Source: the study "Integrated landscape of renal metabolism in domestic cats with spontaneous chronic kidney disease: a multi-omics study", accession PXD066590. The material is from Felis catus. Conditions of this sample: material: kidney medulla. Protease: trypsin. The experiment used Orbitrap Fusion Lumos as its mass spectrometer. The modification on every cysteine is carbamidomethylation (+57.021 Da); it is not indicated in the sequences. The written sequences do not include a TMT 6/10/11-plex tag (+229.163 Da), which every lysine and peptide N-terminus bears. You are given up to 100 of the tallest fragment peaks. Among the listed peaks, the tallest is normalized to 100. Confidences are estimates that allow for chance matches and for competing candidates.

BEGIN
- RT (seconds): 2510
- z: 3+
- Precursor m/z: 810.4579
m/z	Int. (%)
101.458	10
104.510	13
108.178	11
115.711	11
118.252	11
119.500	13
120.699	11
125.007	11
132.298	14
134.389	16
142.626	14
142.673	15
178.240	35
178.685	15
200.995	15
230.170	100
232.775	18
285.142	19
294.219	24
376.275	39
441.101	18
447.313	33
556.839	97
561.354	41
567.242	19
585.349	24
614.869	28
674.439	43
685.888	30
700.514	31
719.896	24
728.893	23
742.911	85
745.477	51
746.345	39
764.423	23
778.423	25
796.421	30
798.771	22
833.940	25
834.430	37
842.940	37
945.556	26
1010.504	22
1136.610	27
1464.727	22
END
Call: KLPAEN(+0.98)GSNNAEALNAK
Certainty: highly likely
Molecular formula: C96[13C]12H180N25[15N]3O34 | Share of listed intensity explained: 58% | Protein match: Myosin light chain kinase, smooth muscle (MYLK, A0ABI7XV90) | Residues: 1022-1038 | Protein's organism: Felis catus | Residues the ladder does not order: P3-N6, S8-N9
Fragment annotation: cleaved tag (230.170), b6(2+) (556.839), b10(2+) (742.911), y5 (745.477), y4 (674.439), y3 (561.354), y1 (376.275), b12(2+) (842.940), b12-NH3(2+) (834.430), y2 (447.313), b2 (700.514), b9(2+) (685.888), y7 (945.556), b12-H2O(2+) (833.940), b11(2+) (778.423), b7(2+) (585.349), b1(2+) (294.219)